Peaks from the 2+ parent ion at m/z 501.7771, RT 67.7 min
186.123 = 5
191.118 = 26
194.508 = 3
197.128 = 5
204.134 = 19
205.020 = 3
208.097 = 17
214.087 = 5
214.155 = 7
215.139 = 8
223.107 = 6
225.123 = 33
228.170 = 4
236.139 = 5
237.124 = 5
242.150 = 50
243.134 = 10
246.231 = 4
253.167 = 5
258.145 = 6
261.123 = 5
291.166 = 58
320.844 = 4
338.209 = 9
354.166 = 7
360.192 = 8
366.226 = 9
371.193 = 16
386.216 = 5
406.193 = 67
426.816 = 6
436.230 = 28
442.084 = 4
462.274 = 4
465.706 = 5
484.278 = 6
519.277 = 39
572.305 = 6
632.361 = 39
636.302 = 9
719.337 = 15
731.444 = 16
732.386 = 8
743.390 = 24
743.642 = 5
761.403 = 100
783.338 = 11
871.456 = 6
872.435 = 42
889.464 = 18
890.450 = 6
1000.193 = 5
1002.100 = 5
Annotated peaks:
204.134	y2
291.166	y3
406.193	y4
519.277	y5
632.361	y6
761.403	y7
889.464	y8
242.150	b2
371.193	b3
484.278	b4
186.123	y2-18
743.390	y7-18
871.456	y8-18
872.435	y8-17
436.230	y8-18(2+)
225.123	b2-17
354.166	b3-17
214.155	a2
215.139	int EL-28
243.134	int EL
Likeliest peptide: LQELIDSGK
Est. probability: 0.99
Competing matches: n/a
Monoisotopic mass: 1001.5393 Da; Precursor mass error: +0.3 ppm; Share of listed intensity explained: 71%; Backbone bonds with an ion: 7 of 8; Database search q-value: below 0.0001; Protein: Hydrogenase, putative (CT0474, Q8KF58); Protein positions: 171-179; Measured neutral mass: 1001.540 Da; Stretches of unproven order: G8-K9

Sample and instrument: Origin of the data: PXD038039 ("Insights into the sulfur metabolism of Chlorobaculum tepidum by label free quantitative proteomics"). The sample was prepared from Chlorobaculum tepidum TLS. Sample details: material: whole cell lysate; time: 40 hours post incubation. Digestion was done with trypsin. Spectra were acquired by HCD fragmentation.